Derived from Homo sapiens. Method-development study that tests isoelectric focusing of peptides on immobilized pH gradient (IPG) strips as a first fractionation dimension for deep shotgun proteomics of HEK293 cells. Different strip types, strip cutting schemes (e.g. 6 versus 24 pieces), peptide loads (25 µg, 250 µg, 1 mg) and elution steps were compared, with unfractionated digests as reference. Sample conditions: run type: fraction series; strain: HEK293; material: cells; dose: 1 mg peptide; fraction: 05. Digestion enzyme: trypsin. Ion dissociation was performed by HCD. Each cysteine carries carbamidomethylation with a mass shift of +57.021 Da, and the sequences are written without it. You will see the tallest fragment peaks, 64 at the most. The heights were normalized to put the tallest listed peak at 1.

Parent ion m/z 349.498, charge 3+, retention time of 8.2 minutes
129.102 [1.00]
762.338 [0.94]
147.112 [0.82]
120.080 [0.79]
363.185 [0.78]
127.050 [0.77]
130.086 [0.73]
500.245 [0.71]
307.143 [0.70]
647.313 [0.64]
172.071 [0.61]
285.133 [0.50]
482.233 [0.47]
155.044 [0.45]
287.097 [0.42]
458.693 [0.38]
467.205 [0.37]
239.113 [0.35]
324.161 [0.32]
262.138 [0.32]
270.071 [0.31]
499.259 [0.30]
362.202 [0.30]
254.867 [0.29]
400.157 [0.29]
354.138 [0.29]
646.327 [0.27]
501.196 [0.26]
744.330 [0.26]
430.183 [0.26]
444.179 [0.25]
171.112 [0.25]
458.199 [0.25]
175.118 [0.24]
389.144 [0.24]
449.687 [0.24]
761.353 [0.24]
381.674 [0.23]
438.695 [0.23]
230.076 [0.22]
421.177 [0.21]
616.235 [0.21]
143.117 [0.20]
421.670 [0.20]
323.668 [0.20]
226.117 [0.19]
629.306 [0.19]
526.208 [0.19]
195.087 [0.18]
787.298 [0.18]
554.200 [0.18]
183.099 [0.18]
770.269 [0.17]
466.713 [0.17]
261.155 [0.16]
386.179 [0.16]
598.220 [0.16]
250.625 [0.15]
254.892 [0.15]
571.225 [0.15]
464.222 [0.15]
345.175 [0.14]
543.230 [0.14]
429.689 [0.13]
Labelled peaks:
147.112 → y1 +K
262.138 → y2 +N[+0.9840]
363.185 → y3 +T
500.245 → y4 +H
250.625 → y4²⁺
647.313 → y5 +F
324.161 → y5²⁺
762.338 → y6 +D
381.674 → y6²⁺
438.695 → y7²⁺ +N
467.205 → y8²⁺ +G
171.112 → b2 +LG
129.102 → y1-H2O
130.086 → y1-NH3
345.175 → y3-H2O
482.233 → y4-H2O
629.306 → y5-H2O
744.330 → y6-H2O
429.689 → y7-H2O²⁺
430.183 → y7-NH3²⁺
458.199 → y8-H2O²⁺
458.693 → y8-NH3²⁺
143.117 → a2
172.071 → internal GN
230.076 → internal ND
239.113 → internal HT
285.133 → internal FH
287.097 → internal GND
354.138 → internal HTN[+0.9840]
386.179 → internal FHT
400.157 → internal DFH
120.080 → imm F
Candidates, best first:
1. LGNDFHTN[+0.9840]K | confident
Modifications: deamidation on N8; Chemical formula: C45H67N13O16; Monoisotopic mass: 1045.4829 Da; Explained intensity: 62%; Cleavages seen: 8 of 8; Protein match: Small ribosomal subunit protein eS17 (RPS17, P08708); Position in protein: 24-32; Observed mass: 1045.472 Da; Order not fixed by the main ion series: none